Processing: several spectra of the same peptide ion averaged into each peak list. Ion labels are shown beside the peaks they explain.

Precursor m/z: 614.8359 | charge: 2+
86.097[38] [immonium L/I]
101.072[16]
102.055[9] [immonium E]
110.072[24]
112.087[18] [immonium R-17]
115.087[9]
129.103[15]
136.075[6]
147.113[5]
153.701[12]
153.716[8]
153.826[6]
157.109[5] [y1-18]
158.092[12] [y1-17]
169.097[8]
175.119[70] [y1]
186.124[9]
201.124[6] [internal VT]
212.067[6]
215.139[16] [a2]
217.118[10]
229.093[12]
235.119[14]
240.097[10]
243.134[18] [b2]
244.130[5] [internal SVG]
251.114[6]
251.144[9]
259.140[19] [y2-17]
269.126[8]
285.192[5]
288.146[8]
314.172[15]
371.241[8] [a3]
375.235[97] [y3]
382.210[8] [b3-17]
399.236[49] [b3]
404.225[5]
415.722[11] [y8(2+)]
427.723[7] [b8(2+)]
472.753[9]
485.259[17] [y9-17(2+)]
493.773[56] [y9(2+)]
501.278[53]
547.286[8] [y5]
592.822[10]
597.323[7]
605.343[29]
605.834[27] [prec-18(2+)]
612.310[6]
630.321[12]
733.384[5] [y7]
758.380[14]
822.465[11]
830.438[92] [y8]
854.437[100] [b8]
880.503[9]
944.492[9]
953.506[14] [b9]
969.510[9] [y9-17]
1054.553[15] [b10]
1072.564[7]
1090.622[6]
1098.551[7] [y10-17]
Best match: IERPSVGDVTR
Probability: 99%
Stretches of unproven order: I1-E2, S5-V6, G7-D8

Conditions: Origin (species): Escherichia coli. Fragmentation mode: HCD.